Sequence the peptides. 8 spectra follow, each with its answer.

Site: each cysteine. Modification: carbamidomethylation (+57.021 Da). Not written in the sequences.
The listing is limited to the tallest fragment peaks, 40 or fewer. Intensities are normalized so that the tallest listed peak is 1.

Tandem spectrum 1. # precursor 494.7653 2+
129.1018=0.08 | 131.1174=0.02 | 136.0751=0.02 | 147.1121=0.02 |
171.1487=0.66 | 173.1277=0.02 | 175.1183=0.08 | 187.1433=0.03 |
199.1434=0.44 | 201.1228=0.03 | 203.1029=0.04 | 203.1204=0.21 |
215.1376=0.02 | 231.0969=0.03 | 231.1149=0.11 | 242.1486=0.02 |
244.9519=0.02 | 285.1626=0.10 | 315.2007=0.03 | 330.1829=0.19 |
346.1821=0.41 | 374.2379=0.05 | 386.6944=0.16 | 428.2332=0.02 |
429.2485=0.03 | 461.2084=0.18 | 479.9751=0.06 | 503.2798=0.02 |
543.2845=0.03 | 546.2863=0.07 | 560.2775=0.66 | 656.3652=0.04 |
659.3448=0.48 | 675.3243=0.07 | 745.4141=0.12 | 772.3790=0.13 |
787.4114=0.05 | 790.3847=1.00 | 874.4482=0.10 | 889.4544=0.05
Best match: VVMVVDGNR (high, 99%)
Fragment annotation: 171.15 (a2); 175.12 (y1); 199.14 (b2); 203.12 (int(VM-CO)); 231.11 (int(VM)); 330.18 (b3); 346.18 (y3); 386.69 (y7-H2O(2+)); 429.25 (b4); 461.21 (y4); 560.28 (y5); 659.34 (y6); 772.38 (y7-H2O); 790.38 (y7); 889.45 (y8)

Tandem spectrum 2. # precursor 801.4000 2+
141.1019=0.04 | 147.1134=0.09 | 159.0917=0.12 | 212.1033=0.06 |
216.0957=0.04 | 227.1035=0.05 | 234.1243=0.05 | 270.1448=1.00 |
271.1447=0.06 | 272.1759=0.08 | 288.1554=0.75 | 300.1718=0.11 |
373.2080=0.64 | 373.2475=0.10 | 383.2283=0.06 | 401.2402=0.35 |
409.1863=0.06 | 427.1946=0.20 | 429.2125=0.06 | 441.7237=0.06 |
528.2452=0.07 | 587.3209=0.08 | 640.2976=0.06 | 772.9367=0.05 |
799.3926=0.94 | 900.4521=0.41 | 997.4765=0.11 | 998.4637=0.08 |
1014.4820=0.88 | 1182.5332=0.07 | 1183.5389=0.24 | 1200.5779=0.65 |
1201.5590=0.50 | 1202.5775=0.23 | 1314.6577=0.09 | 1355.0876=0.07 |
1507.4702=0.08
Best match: SSILWNTPNSQPEK via the M+1 peak (fairly high, 90%)
Fragment annotation: 147.11 (y1); 159.09 (immonium W); 212.10 (int(PN)); 227.10 (int(PE)); 270.14 (b3-H2O); 272.18 (int(LW-CO)); 288.16 (b3); 300.17 (int(LW)); 373.21 (y3); 373.25 (a4); 383.23 (b4-H2O); 401.24 (b4); 427.19 (int(NTPN)); 441.72 (y8-H2O(2+)); 587.32 (b5); 799.39 (y7); 900.45 (y8); 1014.48 (y9); 1183.54 (y10-NH3); 1200.58 (y10)

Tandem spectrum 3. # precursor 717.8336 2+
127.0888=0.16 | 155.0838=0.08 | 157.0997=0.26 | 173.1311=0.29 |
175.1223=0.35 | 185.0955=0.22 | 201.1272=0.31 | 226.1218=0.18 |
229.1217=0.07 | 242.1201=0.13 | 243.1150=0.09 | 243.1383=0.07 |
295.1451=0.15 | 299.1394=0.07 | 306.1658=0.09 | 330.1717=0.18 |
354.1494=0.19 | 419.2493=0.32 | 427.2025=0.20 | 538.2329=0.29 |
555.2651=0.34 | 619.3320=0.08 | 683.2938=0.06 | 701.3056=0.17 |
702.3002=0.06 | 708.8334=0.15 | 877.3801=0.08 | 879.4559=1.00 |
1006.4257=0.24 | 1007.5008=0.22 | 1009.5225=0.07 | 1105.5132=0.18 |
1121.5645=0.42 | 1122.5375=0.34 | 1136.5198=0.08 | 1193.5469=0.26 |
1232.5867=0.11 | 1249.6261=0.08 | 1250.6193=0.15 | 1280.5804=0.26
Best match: SPQNQYPAELMR via the M+1 peak (fairly high, 85%); alternatively other (very low, 15%)
Fragment annotation: 157.10 (a2); 175.12 (y1); 185.10 (b2); 295.15 (b3-H2O); 306.17 (y2); 419.25 (y3); 427.20 (b4); 538.23 (b5-NH3); 555.27 (b5); 619.33 (y5); 701.31 (b6-NH3); 708.83 (precursor-NH3(2+)); 879.46 (y7); 1007.50 (y8); 1121.56 (y9); 1232.59 (y10-NH3); 1249.63 (y10); 1250.62 (y10 M+1)

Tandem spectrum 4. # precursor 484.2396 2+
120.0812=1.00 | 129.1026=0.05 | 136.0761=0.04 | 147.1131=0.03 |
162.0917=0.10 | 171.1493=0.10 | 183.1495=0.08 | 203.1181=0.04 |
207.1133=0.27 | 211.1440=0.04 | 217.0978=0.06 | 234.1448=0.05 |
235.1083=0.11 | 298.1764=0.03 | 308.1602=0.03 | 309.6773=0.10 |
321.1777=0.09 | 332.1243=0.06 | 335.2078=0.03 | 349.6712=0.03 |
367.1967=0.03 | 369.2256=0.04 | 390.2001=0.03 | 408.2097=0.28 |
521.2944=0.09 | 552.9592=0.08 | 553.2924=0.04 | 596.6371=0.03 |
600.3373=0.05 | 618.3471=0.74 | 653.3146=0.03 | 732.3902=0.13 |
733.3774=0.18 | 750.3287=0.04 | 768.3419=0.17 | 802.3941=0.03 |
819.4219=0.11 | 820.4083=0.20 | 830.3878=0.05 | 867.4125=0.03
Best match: FSN[Deamidated]PISSSK (high, 99%)
Fragment annotation: 120.08 (immonium F); 129.10 (y1-H2O); 147.11 (y1); 183.15 (int(PI-CO)); 207.11 (a2); 211.14 (int(PI)); 217.10 (b2-H2O); 234.14 (y2); 235.11 (b2); 298.18 (int(PIS)); 309.68 (y6(2+)); 321.18 (y3); 332.12 (b3-H2O); 390.20 (y4-H2O); 408.21 (y4); 521.29 (y5); 600.34 (y6-H2O); 618.35 (y6); 733.38 (y7); 802.39 (y8-H2O); 820.41 (y8)

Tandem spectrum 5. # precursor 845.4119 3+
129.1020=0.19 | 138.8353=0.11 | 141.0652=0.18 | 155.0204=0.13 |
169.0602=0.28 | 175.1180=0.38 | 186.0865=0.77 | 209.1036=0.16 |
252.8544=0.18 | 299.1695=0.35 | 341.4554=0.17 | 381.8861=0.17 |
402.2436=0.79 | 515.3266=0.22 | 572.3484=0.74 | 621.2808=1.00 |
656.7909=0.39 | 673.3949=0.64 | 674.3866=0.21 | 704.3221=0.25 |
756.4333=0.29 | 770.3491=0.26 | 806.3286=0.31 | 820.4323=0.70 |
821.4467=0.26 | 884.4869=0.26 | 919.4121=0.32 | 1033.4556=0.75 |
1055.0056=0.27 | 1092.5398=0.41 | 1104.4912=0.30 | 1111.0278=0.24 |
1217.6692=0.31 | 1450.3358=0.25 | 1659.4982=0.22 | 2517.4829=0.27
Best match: ANLEGANLKGVDMEGSQM[Oxidation]TGINLR (fairly high, 90%)
Fragment annotation: 169.06 (b2-NH3); 175.12 (y1); 186.09 (b2); 299.17 (b3); 402.24 (y3); 515.33 (y4); 572.35 (y5); 673.39 (y6); 756.43 (y7-CH4SO); 820.43 (y7); 884.49 (y8-CH4SO); 1092.54 (y10)

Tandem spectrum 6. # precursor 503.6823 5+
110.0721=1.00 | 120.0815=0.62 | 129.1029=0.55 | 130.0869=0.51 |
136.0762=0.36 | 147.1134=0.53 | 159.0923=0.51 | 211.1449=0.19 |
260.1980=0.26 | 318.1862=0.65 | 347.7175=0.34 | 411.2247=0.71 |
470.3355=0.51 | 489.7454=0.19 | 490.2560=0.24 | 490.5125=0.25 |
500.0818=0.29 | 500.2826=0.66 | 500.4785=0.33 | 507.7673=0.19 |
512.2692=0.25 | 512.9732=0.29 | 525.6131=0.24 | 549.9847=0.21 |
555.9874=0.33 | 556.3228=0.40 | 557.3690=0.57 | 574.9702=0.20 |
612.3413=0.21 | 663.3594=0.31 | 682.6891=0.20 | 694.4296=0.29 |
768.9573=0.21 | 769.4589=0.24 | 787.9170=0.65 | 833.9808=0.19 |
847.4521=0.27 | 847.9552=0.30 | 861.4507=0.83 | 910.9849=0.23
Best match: GRKGTYWEGGVRGLGFVHSPLLK (fairly high, 90%)
Fragment annotation: 110.07 (immonium H); 120.08 (immonium F); 129.10 (y1-H2O); 130.09 (y1-NH3); 136.08 (immonium Y); 147.11 (y1); 159.09 (immonium W); 211.14 (int(PL)); 260.20 (y2); 347.72 (y6(2+)); 470.34 (y4); 489.75 (b8(2+)); 500.08 (precursor-H2O(5+)); 500.28 (precursor-NH3(5+)); 500.48 (precursor-NH3(5+) M+1); 512.97 (y15(3+)); 525.61 (b15(3+)); 555.99 (y16(3+)); 556.32 (y16(3+) M+1); 557.37 (y5); 663.36 (b6); 694.43 (y6); 768.96 (y15(2+)); 769.46 (y15(2+) M+1); 787.92 (b15(2+)); 861.45 (b16(2+)); 910.98 (b17(2+))

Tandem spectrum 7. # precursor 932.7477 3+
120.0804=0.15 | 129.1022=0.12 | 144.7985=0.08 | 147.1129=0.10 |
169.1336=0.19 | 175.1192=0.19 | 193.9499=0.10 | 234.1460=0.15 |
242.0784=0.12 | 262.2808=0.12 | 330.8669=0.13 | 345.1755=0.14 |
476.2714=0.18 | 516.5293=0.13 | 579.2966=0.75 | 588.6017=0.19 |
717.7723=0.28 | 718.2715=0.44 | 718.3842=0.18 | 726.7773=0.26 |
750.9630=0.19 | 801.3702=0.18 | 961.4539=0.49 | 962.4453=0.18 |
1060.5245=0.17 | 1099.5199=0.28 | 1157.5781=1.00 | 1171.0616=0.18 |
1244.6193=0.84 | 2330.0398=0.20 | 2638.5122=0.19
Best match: DSGQWHYFDDNSVSPVNENQIESK via the M+1 peak (fairly high, 90%)
Fragment annotation: 120.08 (immonium F); 129.10 (y1-H2O); 147.11 (y1); 234.15 (y2); 242.08 (b3-H2O); 345.18 (y3-H2O); 476.27 (y4); 579.30 (y10(2+)); 717.77 (b12-H2O(2+)); 718.27 (b12-NH3(2+)); 718.38 (y6); 726.78 (b12(2+)); 961.45 (y8); 1060.52 (y9); 1157.58 (y10); 1244.62 (y11)

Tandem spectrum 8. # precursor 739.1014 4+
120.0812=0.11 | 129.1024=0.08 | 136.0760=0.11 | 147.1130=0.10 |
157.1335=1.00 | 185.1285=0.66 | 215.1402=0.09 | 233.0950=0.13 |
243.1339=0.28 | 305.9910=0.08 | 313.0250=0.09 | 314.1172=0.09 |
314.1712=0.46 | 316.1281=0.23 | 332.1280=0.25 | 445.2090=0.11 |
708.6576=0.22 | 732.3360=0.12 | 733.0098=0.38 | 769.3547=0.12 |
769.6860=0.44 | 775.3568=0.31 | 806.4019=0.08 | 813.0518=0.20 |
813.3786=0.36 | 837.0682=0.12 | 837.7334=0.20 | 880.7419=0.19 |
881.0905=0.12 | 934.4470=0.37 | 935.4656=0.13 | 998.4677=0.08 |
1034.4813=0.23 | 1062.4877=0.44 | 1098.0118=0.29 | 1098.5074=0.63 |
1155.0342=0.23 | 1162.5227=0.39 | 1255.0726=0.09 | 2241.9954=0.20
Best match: ALEMAIEAGAEDVKETEDEEERNVFK via the M+1 peak (fairly high, 90%)
Fragment annotation: 120.08 (immonium F); 129.10 (y1-H2O); 147.11 (y1); 157.13 (a2); 185.13 (b2); 215.14 (int(LE-CO)); 243.13 (int(LE)); 314.12 (int(EMA-H2O)); 314.17 (b3); 332.13 (int(EMA)); 445.21 (b4); 708.66 (y18(3+)); 732.34 (y19(3+)); 775.36 (y20(3+)); 813.05 (y21(3+)); 998.47 (y16(2+)); 1062.49 (y18(2+)); 1098.01 (y19(2+)); 1098.51 (y19(2+) M+1); 1162.52 (y20(2+))

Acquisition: The sample under study is from Homo sapiens. The peptides result from digestion with trypsin. Fragmented using HCD.